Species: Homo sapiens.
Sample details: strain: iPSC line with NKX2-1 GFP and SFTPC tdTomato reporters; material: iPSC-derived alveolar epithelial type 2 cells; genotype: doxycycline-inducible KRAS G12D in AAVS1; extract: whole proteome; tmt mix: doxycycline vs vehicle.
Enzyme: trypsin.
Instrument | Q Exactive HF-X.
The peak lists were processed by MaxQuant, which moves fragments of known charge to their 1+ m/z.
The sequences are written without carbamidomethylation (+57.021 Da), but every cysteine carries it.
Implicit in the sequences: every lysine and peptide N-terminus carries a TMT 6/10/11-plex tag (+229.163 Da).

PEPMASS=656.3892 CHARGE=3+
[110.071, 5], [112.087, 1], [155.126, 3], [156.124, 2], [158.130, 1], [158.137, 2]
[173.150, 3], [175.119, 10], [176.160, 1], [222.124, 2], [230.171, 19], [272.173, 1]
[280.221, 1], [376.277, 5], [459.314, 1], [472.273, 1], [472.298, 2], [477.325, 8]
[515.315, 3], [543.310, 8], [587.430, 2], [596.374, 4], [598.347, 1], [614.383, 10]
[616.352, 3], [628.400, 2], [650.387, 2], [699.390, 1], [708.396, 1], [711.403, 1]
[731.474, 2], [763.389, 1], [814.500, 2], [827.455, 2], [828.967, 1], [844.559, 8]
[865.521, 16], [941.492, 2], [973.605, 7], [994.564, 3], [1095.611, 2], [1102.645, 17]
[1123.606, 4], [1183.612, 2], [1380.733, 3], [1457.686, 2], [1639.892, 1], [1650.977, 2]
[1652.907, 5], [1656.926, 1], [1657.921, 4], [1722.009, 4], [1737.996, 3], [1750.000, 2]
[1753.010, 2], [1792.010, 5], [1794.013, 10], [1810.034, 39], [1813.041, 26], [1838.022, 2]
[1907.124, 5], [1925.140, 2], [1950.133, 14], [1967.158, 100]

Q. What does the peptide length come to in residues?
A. 11 residues.

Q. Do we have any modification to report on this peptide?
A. Nope.

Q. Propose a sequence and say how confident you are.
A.
  KYDEELGKAAR (prob. 99%)

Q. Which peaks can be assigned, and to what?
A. 175.119 -> y1 | 731.474 -> y5 | 844.559 -> y6 | 973.605 -> y7 | 1102.645 -> y8 | 1380.733 -> y10 | 587.430 -> b1 | 865.521 -> b3 | 994.564 -> b4 | 1123.606 -> b5 | 1650.977 -> b8 | 1722.009 -> b9 | 543.310 -> y8-NH3++ | 1095.611 -> a5 | 650.387 -> parent-H2O+++ | 1967.158 -> parent | 112.087 -> imm(R-NH3) | 230.171 -> cleaved tag

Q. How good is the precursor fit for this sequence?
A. By calculation the m/z is 656.3891, which means an error of +0.1 ppm.

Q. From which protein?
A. SPATS2-like protein (SPATS2L, Q9NUQ6), residues 326 to 336.

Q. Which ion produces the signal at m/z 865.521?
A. m/z: 865.521 | Ion: b3 | Description: the first 3 residues (KYD), charge 1+